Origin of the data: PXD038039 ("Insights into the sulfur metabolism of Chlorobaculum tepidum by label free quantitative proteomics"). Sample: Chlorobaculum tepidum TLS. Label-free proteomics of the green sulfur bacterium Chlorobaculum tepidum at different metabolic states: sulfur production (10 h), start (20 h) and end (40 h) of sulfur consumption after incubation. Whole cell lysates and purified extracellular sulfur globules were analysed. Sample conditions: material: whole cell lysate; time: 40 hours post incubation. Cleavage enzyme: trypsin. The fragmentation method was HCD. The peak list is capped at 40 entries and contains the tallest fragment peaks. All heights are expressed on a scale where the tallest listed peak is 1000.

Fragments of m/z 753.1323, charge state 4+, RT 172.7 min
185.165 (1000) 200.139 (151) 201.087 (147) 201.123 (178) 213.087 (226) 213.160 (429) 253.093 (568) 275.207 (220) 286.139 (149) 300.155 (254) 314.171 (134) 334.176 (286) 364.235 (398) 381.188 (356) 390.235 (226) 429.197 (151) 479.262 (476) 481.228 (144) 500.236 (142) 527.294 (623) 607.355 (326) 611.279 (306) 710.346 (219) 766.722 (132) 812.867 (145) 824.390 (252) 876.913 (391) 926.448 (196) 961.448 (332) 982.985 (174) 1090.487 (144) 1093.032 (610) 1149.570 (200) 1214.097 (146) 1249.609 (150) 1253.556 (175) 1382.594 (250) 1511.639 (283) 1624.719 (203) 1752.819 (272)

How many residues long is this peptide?
The peptide has 26 residues.

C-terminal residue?
R (arginine).

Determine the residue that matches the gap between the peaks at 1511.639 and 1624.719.
The residue matching the gap of 113.080 is leucine or isoleucine (L/I), residue mass 113.084.

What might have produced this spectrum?
1. IVADLAELGYLVKLEEYEHNVGYSER - 99%

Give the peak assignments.
185.165: a2+; 201.087: internal-AE; 213.160: b2+; 286.139: internal-VAD; 300.155: internal-ADL; 314.171: internal-LAE; 334.176: internal-LGY; 429.197: internal-DLAE; 481.228: y8++; 611.279: y5+; 710.346: y6+; 766.722: y19+++; 812.867: y13++; 824.390: y7+; 876.913: y14++; 926.448: y15++; 961.448: y8+; 982.985: y16++; 1090.487: y9+; 1093.032: y18++; 1149.570: y19++; 1214.097: y20++; 1249.609: y21++; 1253.556: y10+; 1382.594: y11+; 1511.639: y12+; 1624.719: y13+; 1752.819: y14+